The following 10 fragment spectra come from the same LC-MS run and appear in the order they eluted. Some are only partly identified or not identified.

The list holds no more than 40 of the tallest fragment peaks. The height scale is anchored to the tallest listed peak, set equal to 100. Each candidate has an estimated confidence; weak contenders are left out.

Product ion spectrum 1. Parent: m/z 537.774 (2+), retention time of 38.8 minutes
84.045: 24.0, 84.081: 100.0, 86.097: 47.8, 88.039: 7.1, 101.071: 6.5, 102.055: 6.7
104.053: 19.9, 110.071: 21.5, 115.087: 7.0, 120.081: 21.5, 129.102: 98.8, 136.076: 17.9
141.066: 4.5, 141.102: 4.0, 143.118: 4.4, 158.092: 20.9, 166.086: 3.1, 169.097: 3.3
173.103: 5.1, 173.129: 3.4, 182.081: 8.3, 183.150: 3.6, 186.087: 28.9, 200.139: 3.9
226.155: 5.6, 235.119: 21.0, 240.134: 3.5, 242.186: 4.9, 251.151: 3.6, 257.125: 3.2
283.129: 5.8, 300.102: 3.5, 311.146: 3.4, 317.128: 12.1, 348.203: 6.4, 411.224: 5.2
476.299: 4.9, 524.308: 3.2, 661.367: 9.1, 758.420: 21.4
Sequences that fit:
#1 NAMPHIKTY 0.99
Modified residues: none
Elemental formula: C48H75N13O13S
Calculated monoisotopic mass: 1073.5328 Da
Bond coverage: 7 of 8
Protein: Tyrosyl-DNA phosphodiesterase 1 (TDP1, Q9NUW8)
Organism: Homo sapiens
Order not fixed by the main ion series: N1-A2
Fragment annotation:
84.045: 24.0 = none, 84.081: 100.0 = imm(K-NH3), 86.097: 47.8 = imm(L/I), 88.039: 7.1 = none, 101.071: 6.5 = none, 102.055: 6.7 = none
104.053: 19.9 = imm(M), 110.071: 21.5 = imm(H), 115.087: 7.0 = none, 120.081: 21.5 = none, 129.102: 98.8 = none, 136.076: 17.9 = imm(Y)
141.066: 4.5 = none, 141.102: 4.0 = none, 143.118: 4.4 = none, 158.092: 20.9 = a2, 166.086: 3.1 = none, 169.097: 3.3 = none
173.103: 5.1 = none, 173.129: 3.4 = none, 182.081: 8.3 = y1, 183.150: 3.6 = none, 186.087: 28.9 = b2, 200.139: 3.9 = none
226.155: 5.6 = none, 235.119: 21.0 = none, 240.134: 3.5 = none, 242.186: 4.9 = none, 251.151: 3.6 = none, 257.125: 3.2 = none
283.129: 5.8 = y2, 300.102: 3.5 = b3-NH3, 311.146: 3.4 = none, 317.128: 12.1 = b3, 348.203: 6.4 = internal PHI, 411.224: 5.2 = y3
476.299: 4.9 = internal PHIK, 524.308: 3.2 = y4, 661.367: 9.1 = y5, 758.420: 21.4 = y6

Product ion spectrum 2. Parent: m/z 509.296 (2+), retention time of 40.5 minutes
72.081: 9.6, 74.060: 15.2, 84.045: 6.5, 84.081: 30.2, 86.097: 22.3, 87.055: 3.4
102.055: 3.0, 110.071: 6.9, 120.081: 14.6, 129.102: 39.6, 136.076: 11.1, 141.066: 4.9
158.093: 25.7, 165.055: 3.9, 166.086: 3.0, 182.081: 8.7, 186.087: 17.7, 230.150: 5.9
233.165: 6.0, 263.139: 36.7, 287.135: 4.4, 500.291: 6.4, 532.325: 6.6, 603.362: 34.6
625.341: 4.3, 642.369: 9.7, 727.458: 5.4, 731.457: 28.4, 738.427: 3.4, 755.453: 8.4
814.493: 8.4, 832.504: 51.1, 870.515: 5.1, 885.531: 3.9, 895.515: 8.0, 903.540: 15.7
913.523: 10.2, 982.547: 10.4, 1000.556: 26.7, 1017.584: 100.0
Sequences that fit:
#1 NATKARIPF 0.99
Modified residues: none
Elemental formula: C46H76N14O12
Calculated monoisotopic mass: 1016.5767 Da
Bond coverage: 8 of 8
Protein: Signal recognition particle subunit SRP54 (SRP54, P61011)
Organism: Homo sapiens
Order not fixed by the main ion series: none
Fragment annotation:
72.081: 9.6 = none, 74.060: 15.2 = imm(T), 84.045: 6.5 = none, 84.081: 30.2 = imm(K-NH3), 86.097: 22.3 = imm(L/I), 87.055: 3.4 = a1
102.055: 3.0 = none, 110.071: 6.9 = none, 120.081: 14.6 = imm(F), 129.102: 39.6 = none, 136.076: 11.1 = none, 141.066: 4.9 = none
158.093: 25.7 = a2, 165.055: 3.9 = none, 166.086: 3.0 = y1, 182.081: 8.7 = none, 186.087: 17.7 = b2, 230.150: 5.9 = internal TK
233.165: 6.0 = none, 263.139: 36.7 = y2, 287.135: 4.4 = b3, 500.291: 6.4 = prec-H2O++, 532.325: 6.6 = y4, 603.362: 34.6 = y5
625.341: 4.3 = b6-NH3, 642.369: 9.7 = b6, 727.458: 5.4 = a7, 731.457: 28.4 = y6, 738.427: 3.4 = b7-NH3, 755.453: 8.4 = b7
814.493: 8.4 = y7-H2O, 832.504: 51.1 = y7, 870.515: 5.1 = none, 885.531: 3.9 = y8-H2O, 895.515: 8.0 = none, 903.540: 15.7 = y8
913.523: 10.2 = none, 982.547: 10.4 = none, 1000.556: 26.7 = none, 1017.584: 100.0 = prec

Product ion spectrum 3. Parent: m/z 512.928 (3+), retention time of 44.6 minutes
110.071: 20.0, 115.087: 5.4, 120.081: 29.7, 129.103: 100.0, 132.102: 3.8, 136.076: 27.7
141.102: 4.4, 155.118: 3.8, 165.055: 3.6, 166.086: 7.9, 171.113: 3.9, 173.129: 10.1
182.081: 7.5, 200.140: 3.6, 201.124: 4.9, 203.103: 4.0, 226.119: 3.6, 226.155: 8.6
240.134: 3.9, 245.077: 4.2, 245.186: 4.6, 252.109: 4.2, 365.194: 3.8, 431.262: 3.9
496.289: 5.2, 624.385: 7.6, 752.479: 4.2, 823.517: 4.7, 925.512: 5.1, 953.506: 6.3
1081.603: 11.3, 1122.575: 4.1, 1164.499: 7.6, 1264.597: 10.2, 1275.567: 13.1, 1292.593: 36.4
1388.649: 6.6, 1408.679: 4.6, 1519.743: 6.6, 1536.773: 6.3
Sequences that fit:
#1 KDEFTYEKGGHLI 0.90
Modified residues: none
Elemental formula: C70H105N17O22
Calculated monoisotopic mass: 1535.7620 Da
Bond coverage: 5 of 12
Protein: E3 ubiquitin-protein ligase RNF13 (RNF13, O43567)
Organism: Homo sapiens
Order not fixed by the main ion series: D2-E7, G9-H11
Fragment annotation:
110.071: 20.0 = imm(H), 115.087: 5.4 = none, 120.081: 29.7 = imm(F), 129.103: 100.0 = none, 132.102: 3.8 = y1, 136.076: 27.7 = imm(Y)
141.102: 4.4 = none, 155.118: 3.8 = none, 165.055: 3.6 = none, 166.086: 7.9 = none, 171.113: 3.9 = none, 173.129: 10.1 = none
182.081: 7.5 = none, 200.140: 3.6 = none, 201.124: 4.9 = none, 203.103: 4.0 = none, 226.119: 3.6 = b2-H2O, 226.155: 8.6 = none
240.134: 3.9 = none, 245.077: 4.2 = internal DE, 245.186: 4.6 = y2, 252.109: 4.2 = b4-NH3++, 365.194: 3.8 = internal GGHL, 431.262: 3.9 = none
496.289: 5.2 = y5, 624.385: 7.6 = y6, 752.479: 4.2 = none, 823.517: 4.7 = none, 925.512: 5.1 = none, 953.506: 6.3 = none
1081.603: 11.3 = none, 1122.575: 4.1 = none, 1164.499: 7.6 = none, 1264.597: 10.2 = a11, 1275.567: 13.1 = b11-NH3, 1292.593: 36.4 = b11
1388.649: 6.6 = b12-NH3, 1408.679: 4.6 = y12, 1519.743: 6.6 = none, 1536.773: 6.3 = prec

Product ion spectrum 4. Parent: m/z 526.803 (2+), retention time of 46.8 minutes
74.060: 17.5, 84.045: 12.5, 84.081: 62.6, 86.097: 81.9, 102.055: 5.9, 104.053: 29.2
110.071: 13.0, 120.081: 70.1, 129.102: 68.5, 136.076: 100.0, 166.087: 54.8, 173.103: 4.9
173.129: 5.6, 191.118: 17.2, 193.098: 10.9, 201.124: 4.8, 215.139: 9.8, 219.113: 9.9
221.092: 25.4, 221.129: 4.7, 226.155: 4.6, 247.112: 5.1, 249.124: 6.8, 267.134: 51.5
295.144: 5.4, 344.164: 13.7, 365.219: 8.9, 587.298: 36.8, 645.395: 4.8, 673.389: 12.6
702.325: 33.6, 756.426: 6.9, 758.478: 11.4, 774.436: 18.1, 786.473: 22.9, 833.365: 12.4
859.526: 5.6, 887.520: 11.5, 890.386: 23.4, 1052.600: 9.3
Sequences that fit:
#1 KSKSIEITF 0.90
Modified residues: none
Elemental formula: C48H81N11O15
Calculated monoisotopic mass: 1051.5914 Da
Bond coverage: 3 of 8
Protein: Protein FAM135A (FAM135A, Q9P2D6)
Organism: Homo sapiens
Order not fixed by the main ion series: K1-E6
Fragment annotation:
74.060: 17.5 = imm(T), 84.045: 12.5 = imm(E-H2O), 84.081: 62.6 = imm(K-NH3), 86.097: 81.9 = imm(L/I), 102.055: 5.9 = imm(E), 104.053: 29.2 = none
110.071: 13.0 = none, 120.081: 70.1 = imm(F), 129.102: 68.5 = none, 136.076: 100.0 = none, 166.087: 54.8 = y1, 173.103: 4.9 = none
173.129: 5.6 = none, 191.118: 17.2 = none, 193.098: 10.9 = none, 201.124: 4.8 = none, 215.139: 9.8 = none, 219.113: 9.9 = none
221.092: 25.4 = none, 221.129: 4.7 = none, 226.155: 4.6 = none, 247.112: 5.1 = none, 249.124: 6.8 = y2-H2O, 267.134: 51.5 = y2
295.144: 5.4 = none, 344.164: 13.7 = none, 365.219: 8.9 = none, 587.298: 36.8 = none, 645.395: 4.8 = a6, 673.389: 12.6 = b6
702.325: 33.6 = none, 756.426: 6.9 = none, 758.478: 11.4 = a7, 774.436: 18.1 = none, 786.473: 22.9 = b7, 833.365: 12.4 = none
859.526: 5.6 = a8, 887.520: 11.5 = b8, 890.386: 23.4 = none, 1052.600: 9.3 = prec
Another precursor seems to contribute: YGMDSRPPM [z=2] - b2 = 221.092, y2 = 247.112, y3 = 344.164, y5 = 587.298, y6 = 702.325, y7 = 833.365, y8 = 890.386

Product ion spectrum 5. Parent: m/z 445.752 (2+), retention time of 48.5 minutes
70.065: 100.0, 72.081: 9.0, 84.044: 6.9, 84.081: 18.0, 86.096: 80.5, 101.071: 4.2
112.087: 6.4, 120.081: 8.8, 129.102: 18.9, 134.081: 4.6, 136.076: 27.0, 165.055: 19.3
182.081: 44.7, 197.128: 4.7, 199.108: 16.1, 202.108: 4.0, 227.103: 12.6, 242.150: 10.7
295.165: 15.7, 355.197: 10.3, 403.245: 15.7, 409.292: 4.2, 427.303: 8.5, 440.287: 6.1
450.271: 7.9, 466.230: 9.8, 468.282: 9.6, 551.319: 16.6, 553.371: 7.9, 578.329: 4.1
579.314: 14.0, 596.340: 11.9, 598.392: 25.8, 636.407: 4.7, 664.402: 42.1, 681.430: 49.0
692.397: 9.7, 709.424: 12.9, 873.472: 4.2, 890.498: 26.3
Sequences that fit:
#1 PEKIQLY 0.80
Fragment annotation:
70.065: 100.0 = imm(P), 72.081: 9.0 = none, 84.044: 6.9 = imm(E-H2O), 84.081: 18.0 = imm(K-NH3), 86.096: 80.5 = imm(L/I), 101.071: 4.2 = imm(Q)
112.087: 6.4 = none, 120.081: 8.8 = none, 129.102: 18.9 = none, 134.081: 4.6 = none, 136.076: 27.0 = imm(Y), 165.055: 19.3 = none
182.081: 44.7 = y1, 197.128: 4.7 = none, 199.108: 16.1 = a2, 202.108: 4.0 = none, 227.103: 12.6 = b2, 242.150: 10.7 = internal IQ
295.165: 15.7 = y2, 355.197: 10.3 = b3, 403.245: 15.7 = none, 409.292: 4.2 = none, 427.303: 8.5 = none, 440.287: 6.1 = a4
450.271: 7.9 = b4-H2O, 466.230: 9.8 = none, 468.282: 9.6 = b4, 551.319: 16.6 = none, 553.371: 7.9 = none, 578.329: 4.1 = b5-H2O
579.314: 14.0 = b5-NH3, 596.340: 11.9 = b5, 598.392: 25.8 = none, 636.407: 4.7 = none, 664.402: 42.1 = y5, 681.430: 49.0 = a6
692.397: 9.7 = b6-NH3, 709.424: 12.9 = b6, 873.472: 4.2 = none, 890.498: 26.3 = prec

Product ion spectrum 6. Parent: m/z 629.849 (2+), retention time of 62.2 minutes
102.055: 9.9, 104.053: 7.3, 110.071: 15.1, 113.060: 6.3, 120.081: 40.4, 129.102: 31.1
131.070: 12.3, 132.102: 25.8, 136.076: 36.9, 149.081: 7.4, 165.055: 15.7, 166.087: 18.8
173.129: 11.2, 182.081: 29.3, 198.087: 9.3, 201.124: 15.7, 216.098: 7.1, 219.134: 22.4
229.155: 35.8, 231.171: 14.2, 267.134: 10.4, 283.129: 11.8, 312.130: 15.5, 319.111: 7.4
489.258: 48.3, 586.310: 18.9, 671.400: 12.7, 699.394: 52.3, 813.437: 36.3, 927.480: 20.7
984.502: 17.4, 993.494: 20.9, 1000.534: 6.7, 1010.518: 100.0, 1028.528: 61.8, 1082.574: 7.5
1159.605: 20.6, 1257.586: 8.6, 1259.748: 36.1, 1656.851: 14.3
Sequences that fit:
#1 RAFNPLNNTVL 0.99
Modified residues: none
Elemental formula: C56H91N17O16
Calculated monoisotopic mass: 1257.6830 Da
Bond coverage: 7 of 10
Protein: Nuclear receptor ROR-beta (RORB, Q92753)
Organism: Homo sapiens
Order not fixed by the main ion series: R1-N4
Fragment annotation:
102.055: 9.9 = none, 104.053: 7.3 = none, 110.071: 15.1 = none, 113.060: 6.3 = none, 120.081: 40.4 = imm(F), 129.102: 31.1 = none
131.070: 12.3 = none, 132.102: 25.8 = y1, 136.076: 36.9 = none, 149.081: 7.4 = none, 165.055: 15.7 = none, 166.087: 18.8 = none
173.129: 11.2 = internal TV-CO, 182.081: 29.3 = none, 198.087: 9.3 = internal NT-H2O, 201.124: 15.7 = internal TV, 216.098: 7.1 = internal NT, 219.134: 22.4 = none
229.155: 35.8 = none, 231.171: 14.2 = y2, 267.134: 10.4 = none, 283.129: 11.8 = none, 312.130: 15.5 = none, 319.111: 7.4 = none
489.258: 48.3 = b4, 586.310: 18.9 = b5, 671.400: 12.7 = a6, 699.394: 52.3 = b6, 813.437: 36.3 = b7, 927.480: 20.7 = b8
984.502: 17.4 = none, 993.494: 20.9 = none, 1000.534: 6.7 = a9, 1010.518: 100.0 = b9-H2O, 1028.528: 61.8 = b9, 1082.574: 7.5 = none
1159.605: 20.6 = none, 1257.586: 8.6 = none, 1259.748: 36.1 = none, 1656.851: 14.3 = none

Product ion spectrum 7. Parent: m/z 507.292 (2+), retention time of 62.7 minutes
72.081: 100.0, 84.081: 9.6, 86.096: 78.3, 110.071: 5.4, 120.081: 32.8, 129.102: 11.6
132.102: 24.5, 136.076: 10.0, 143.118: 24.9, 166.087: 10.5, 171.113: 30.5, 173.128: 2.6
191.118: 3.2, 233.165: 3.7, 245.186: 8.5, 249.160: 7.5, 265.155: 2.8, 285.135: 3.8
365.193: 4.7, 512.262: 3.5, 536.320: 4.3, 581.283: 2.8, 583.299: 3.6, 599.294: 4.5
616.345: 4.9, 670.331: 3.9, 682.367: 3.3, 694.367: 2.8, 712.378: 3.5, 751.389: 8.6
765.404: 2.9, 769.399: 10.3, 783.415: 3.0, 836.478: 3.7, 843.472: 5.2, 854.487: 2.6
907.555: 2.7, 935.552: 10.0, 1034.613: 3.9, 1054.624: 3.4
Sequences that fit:
#1 VAVQHFSLL 0.99
Modified residues: none
Elemental formula: C48H76N12O12
Calculated monoisotopic mass: 1012.5706 Da
Bond coverage: 5 of 8
Protein: BOS complex subunit NCLN (NCLN, Q969V3)
Organism: Homo sapiens
Order not fixed by the main ion series: V1-A2, V3-Q4, H5-F6
Fragment annotation:
72.081: 100.0 = imm(V), 84.081: 9.6 = none, 86.096: 78.3 = imm(L/I), 110.071: 5.4 = imm(H), 120.081: 32.8 = imm(F), 129.102: 11.6 = none
132.102: 24.5 = y1, 136.076: 10.0 = none, 143.118: 24.9 = a2, 166.087: 10.5 = none, 171.113: 30.5 = b2, 173.128: 2.6 = none
191.118: 3.2 = none, 233.165: 3.7 = none, 245.186: 8.5 = y2, 249.160: 7.5 = none, 265.155: 2.8 = none, 285.135: 3.8 = internal HF
365.193: 4.7 = internal VQH, 512.262: 3.5 = internal VQHF, 536.320: 4.3 = none, 581.283: 2.8 = none, 583.299: 3.6 = none, 599.294: 4.5 = none
616.345: 4.9 = y5, 670.331: 3.9 = none, 682.367: 3.3 = b6, 694.367: 2.8 = none, 712.378: 3.5 = none, 751.389: 8.6 = b7-H2O
765.404: 2.9 = none, 769.399: 10.3 = b7, 783.415: 3.0 = none, 836.478: 3.7 = none, 843.472: 5.2 = y7, 854.487: 2.6 = none
907.555: 2.7 = none, 935.552: 10.0 = none, 1034.613: 3.9 = none, 1054.624: 3.4 = none

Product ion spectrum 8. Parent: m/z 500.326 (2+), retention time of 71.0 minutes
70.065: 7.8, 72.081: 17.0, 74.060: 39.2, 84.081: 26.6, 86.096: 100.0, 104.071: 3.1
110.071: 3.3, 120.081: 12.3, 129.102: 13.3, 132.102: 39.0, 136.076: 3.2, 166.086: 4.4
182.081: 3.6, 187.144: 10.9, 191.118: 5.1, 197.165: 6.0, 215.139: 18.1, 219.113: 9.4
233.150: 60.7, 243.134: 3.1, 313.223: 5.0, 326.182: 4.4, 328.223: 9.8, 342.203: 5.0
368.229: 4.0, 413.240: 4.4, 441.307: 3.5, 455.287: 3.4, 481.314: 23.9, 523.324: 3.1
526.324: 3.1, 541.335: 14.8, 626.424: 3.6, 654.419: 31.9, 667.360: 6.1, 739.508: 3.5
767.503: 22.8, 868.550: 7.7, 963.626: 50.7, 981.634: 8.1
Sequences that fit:
#1 KAIEVLLTL 0.99
Modified residues: none
Elemental formula: C47H86N10O13
Calculated monoisotopic mass: 998.6376 Da
Bond coverage: 5 of 8
Protein: Protein CIP2A (CIP2A, Q8TCG1)
Organism: Homo sapiens
Order not fixed by the main ion series: K1-I3, E4-V5
Fragment annotation:
70.065: 7.8 = none, 72.081: 17.0 = imm(V), 74.060: 39.2 = imm(T), 84.081: 26.6 = imm(K-NH3), 86.096: 100.0 = imm(L/I), 104.071: 3.1 = none
110.071: 3.3 = none, 120.081: 12.3 = none, 129.102: 13.3 = none, 132.102: 39.0 = y1, 136.076: 3.2 = none, 166.086: 4.4 = none
182.081: 3.6 = none, 187.144: 10.9 = none, 191.118: 5.1 = none, 197.165: 6.0 = none, 215.139: 18.1 = y2-H2O, 219.113: 9.4 = none
233.150: 60.7 = y2, 243.134: 3.1 = internal IE, 313.223: 5.0 = b3, 326.182: 4.4 = none, 328.223: 9.8 = y3-H2O, 342.203: 5.0 = internal IEV
368.229: 4.0 = none, 413.240: 4.4 = internal AIEV, 441.307: 3.5 = y4-H2O, 455.287: 3.4 = internal IEVL, 481.314: 23.9 = none, 523.324: 3.1 = b5-H2O
526.324: 3.1 = none, 541.335: 14.8 = b5, 626.424: 3.6 = a6, 654.419: 31.9 = b6, 667.360: 6.1 = none, 739.508: 3.5 = a7
767.503: 22.8 = b7, 868.550: 7.7 = b8, 963.626: 50.7 = none, 981.634: 8.1 = none

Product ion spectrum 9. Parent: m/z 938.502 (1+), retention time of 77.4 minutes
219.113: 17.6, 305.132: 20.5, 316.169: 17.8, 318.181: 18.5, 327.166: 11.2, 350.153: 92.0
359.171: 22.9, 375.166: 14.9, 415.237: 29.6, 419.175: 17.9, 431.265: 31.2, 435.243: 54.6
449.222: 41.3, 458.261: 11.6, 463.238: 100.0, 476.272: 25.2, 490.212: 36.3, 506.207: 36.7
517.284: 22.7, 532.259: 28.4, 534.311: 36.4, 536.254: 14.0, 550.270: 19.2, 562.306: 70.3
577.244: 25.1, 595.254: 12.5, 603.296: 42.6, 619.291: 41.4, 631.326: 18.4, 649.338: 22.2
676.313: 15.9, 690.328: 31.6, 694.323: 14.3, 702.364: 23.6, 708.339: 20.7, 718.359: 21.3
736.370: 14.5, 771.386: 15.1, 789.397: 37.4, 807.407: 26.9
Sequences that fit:
#1 FAMIVSSAL 0.99
Modified residues: none
Elemental formula: C43H71N9O12S
Calculated monoisotopic mass: 937.4943 Da
Bond coverage: 7 of 8
Protein: Signal peptidase complex catalytic subunit SEC11C (SEC11C, Q9BY50)
Organism: Homo sapiens
Order not fixed by the main ion series: F1-A2
Fragment annotation:
219.113: 17.6 = b2, 305.132: 20.5 = none, 316.169: 17.8 = internal AMI, 318.181: 18.5 = none, 327.166: 11.2 = none, 350.153: 92.0 = b3
359.171: 22.9 = none, 375.166: 14.9 = none, 415.237: 29.6 = internal AMIV, 419.175: 17.9 = none, 431.265: 31.2 = none, 435.243: 54.6 = a4
449.222: 41.3 = none, 458.261: 11.6 = y5-H2O, 463.238: 100.0 = b4, 476.272: 25.2 = y5, 490.212: 36.3 = none, 506.207: 36.7 = none
517.284: 22.7 = none, 532.259: 28.4 = none, 534.311: 36.4 = a5, 536.254: 14.0 = none, 550.270: 19.2 = none, 562.306: 70.3 = b5
577.244: 25.1 = none, 595.254: 12.5 = none, 603.296: 42.6 = none, 619.291: 41.4 = none, 631.326: 18.4 = b6-H2O, 649.338: 22.2 = b6
676.313: 15.9 = none, 690.328: 31.6 = none, 694.323: 14.3 = none, 702.364: 23.6 = none, 708.339: 20.7 = none, 718.359: 21.3 = b7-H2O
736.370: 14.5 = b7, 771.386: 15.1 = none, 789.397: 37.4 = b8-H2O, 807.407: 26.9 = b8

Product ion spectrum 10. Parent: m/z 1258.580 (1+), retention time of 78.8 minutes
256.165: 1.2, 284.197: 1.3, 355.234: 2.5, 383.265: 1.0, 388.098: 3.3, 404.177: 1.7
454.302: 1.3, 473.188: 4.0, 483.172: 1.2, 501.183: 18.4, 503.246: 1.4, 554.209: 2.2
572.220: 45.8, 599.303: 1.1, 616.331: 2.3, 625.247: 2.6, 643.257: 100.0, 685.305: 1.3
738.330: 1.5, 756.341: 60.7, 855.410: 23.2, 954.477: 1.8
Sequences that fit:
#1 (+42.01)-DDDIAALVVDNG 0.99
Modified residues: acetylation on the N-terminus
Elemental formula: C52H83N13O23
Calculated monoisotopic mass: 1257.5725 Da
Bond coverage: 7 of 11
Protein: Actin, cytoplasmic 1 (ACTB, P60709)
Organism: Homo sapiens
Order not fixed by the main ion series: D1-D3, D10-G12
Fragment annotation:
256.165: 1.2 = internal IAA, 284.197: 1.3 = internal ALV, 355.234: 2.5 = internal AALV, 383.265: 1.0 = internal ALVV, 388.098: 3.3 = b3, 404.177: 1.7 = y4
454.302: 1.3 = none, 473.188: 4.0 = a4, 483.172: 1.2 = none, 501.183: 18.4 = b4, 503.246: 1.4 = y5, 554.209: 2.2 = none
572.220: 45.8 = b5, 599.303: 1.1 = y6-NH3, 616.331: 2.3 = y6, 625.247: 2.6 = b6-H2O, 643.257: 100.0 = b6, 685.305: 1.3 = none
738.330: 1.5 = b7-H2O, 756.341: 60.7 = b7, 855.410: 23.2 = b8, 954.477: 1.8 = b9

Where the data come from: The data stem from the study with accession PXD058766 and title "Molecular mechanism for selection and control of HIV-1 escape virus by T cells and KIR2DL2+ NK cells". Organisms in this study: Homo sapiens and Human immunodeficiency virus 1. Sample details: strain: CD4.221-C*12:02; material: B lymphoblastoid cells; treatment: HIV-1 NL4-3 PolV472A infection; genotype: virus Pol V472A mutant; time: 3 days post infection; extract: HLA class I peptides (W6/32 immunoprecipitation); fraction: even fraction pool. Proteolytic digestion was not part of the sample preparation. The peptides were measured on Q Exactive HF.